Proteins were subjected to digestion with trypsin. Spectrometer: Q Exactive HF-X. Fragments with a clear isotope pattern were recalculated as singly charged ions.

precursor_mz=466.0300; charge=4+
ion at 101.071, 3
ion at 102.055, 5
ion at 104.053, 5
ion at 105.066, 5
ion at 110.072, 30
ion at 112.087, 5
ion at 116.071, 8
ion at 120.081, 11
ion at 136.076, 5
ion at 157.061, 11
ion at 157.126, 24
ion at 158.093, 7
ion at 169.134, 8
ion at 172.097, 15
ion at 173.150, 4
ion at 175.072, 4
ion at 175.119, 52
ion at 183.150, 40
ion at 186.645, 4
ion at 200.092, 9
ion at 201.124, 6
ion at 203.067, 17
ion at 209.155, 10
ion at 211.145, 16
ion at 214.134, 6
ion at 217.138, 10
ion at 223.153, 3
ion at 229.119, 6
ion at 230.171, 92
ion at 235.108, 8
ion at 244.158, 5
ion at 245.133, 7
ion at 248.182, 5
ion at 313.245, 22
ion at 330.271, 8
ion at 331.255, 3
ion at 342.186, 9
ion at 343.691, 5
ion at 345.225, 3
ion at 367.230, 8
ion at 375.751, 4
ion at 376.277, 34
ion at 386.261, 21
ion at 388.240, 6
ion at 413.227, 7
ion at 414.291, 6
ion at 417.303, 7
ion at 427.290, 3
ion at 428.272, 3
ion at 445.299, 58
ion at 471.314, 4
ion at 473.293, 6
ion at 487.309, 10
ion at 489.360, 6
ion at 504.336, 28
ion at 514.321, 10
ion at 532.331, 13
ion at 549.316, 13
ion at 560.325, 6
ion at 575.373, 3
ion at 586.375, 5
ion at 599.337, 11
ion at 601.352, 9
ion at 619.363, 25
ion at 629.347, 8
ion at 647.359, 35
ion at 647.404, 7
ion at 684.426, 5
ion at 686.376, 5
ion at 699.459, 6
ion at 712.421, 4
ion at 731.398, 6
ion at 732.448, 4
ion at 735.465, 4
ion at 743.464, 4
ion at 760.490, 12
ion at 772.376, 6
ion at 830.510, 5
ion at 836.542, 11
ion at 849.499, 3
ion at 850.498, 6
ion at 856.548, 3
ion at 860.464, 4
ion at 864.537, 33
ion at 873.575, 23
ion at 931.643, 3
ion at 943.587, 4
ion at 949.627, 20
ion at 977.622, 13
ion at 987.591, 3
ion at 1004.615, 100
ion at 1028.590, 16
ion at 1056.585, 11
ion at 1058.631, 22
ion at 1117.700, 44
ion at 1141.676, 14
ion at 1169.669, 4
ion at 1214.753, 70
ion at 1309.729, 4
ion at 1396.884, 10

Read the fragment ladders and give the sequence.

The neutral mass of the precursor (m/z 466.0300, 4+) is 1860.091 Da.

In the y series, reading runs from the C-terminus and begins at water plus a proton (19.018):
y1 175.119: +156.101 = R
y3 647.404: +472.285 = a gap that fits D + K(+229.16) (order open)
y4 760.490: +113.086 = L/I
y5 873.575: +113.085 = L/I
y6 1004.615: +131.040 = M
y7 1117.700: +113.085 = L/I
y8 1214.753: +97.053 = P
Spacing between the final y ion and MH+: 646.35 = a stretch that the mass alone does not identify

Here is the b series, read from the N-terminus and starting from a proton (1.007):
b2 445.299: +444.292 = a gap that fits K(+229.16) + S (order open)
b3 532.331: +87.032 = S
b4 647.359: +115.028 = D

Partial sequence: {444.292}SDPLMLL{472.285}R. I and L are not distinguished.

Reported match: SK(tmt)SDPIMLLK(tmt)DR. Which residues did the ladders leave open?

444.292 = SK(tmt) (calculated 444.290)
472.285 = K(tmt)D (calculated 472.285)
Peptide mass: 1860.091 Da (calculated).

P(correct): 99%
Peak assignments: Imm-M (104.053), Imm-R-NH3 (112.087), y(1)-NH3 (158.093), y(1) (175.119), b(2)^2 (223.153), cleaved tag (230.171), internal PIM (342.186), a(2) (417.303), b(2)-H2O (427.290), b(2)-NH3 (428.272), b(2) (445.299), a(3) (504.336), b(3)-H2O (514.321), b(3) (532.331), internal K(tmt)SD (560.325), internal LK(tmt)D (586.375), b(9)-NH3^2 (599.337), a(4) (619.363), b(4)-H2O (629.347), b(4) (647.359), y(3) (647.404), internal LLK(tmt)D (699.459), y(4)-NH3 (743.464), y(4) (760.490), y(5)-NH3 (856.548), y(5) (873.575), y(6)-NH3 (987.591), y(6) (1004.615), y(7) (1117.700), y(8) (1214.753)